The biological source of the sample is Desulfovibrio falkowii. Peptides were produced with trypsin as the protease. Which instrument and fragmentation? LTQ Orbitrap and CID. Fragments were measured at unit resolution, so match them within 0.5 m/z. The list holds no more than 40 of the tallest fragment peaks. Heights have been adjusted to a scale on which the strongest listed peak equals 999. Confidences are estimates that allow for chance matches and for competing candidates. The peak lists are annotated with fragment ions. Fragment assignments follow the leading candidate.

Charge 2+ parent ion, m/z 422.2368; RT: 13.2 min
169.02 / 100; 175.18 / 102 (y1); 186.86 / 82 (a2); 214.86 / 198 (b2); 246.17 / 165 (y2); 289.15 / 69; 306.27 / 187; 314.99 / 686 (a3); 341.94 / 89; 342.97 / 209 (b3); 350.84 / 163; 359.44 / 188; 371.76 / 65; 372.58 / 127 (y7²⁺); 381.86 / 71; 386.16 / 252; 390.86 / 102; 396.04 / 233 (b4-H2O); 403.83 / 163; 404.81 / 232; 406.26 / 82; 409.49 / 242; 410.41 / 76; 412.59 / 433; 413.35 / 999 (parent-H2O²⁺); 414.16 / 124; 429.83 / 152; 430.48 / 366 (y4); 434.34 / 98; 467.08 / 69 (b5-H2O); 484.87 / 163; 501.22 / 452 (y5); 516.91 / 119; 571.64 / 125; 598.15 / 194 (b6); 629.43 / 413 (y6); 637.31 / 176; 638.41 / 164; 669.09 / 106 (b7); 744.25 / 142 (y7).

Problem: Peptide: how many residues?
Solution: The peptide has 8 residues.

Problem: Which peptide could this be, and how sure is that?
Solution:
* VDQAALAR (99%)